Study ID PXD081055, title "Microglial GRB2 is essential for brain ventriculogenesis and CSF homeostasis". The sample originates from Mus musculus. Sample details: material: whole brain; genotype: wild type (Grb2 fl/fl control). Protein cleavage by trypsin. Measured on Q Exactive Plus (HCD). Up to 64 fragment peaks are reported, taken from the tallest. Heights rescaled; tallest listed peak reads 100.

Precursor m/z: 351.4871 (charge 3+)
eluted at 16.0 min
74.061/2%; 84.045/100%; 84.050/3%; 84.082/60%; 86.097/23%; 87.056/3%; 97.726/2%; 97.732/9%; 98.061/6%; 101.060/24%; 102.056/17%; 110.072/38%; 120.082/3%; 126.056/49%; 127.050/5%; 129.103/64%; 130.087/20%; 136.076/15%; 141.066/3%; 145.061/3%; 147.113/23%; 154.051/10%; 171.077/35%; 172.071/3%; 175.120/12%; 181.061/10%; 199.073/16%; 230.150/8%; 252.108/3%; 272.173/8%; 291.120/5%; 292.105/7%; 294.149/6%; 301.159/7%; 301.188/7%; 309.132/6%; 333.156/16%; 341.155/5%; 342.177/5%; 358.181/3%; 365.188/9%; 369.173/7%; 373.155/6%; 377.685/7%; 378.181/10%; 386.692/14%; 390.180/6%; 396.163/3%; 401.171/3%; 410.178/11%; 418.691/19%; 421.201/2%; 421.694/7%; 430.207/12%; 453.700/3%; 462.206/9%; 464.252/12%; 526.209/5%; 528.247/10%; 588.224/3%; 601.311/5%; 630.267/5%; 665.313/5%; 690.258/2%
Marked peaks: 74.061: y1++, 84.045: immonium E-H2O, 84.082: immonium K-NH3, 87.056: immonium N, 102.056: a1, 110.072: immonium H, 129.103: y1-H2O, 130.087: y1-NH3, 136.076: immonium Y, 147.113: y1, 199.073: b2-H2O, 230.150: y2-CH4SO, 294.149: y2, 301.159: y5-CH4SO++, 301.188: y3-CH4SO, 309.132: int. GNH, 333.156: y5++, 358.181: y6-CH4SO++, 365.188: y3, 386.692: y7-CH4SO++, 390.180: y6++, 396.163: int. SGNH, 410.178: y7-NH3++, 418.691: y7++, 430.207: y8-CH4SO++, 453.700: y8-NH3++, 462.206: y8++, 464.252: y4-CH4SO, 528.247: y4, 601.311: y5-CH4SO, 665.313: y5
Putative peptide: ESGNHYAM[Oxidation]K
Probability: 0.99
PTMs: oxidation on M8; Theoretical neutral mass: 1051.4393 Da; Share of listed intensity explained: 65%; Bonds covered: 8 of 8; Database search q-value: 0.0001; Residues whose order the peaks leave open: none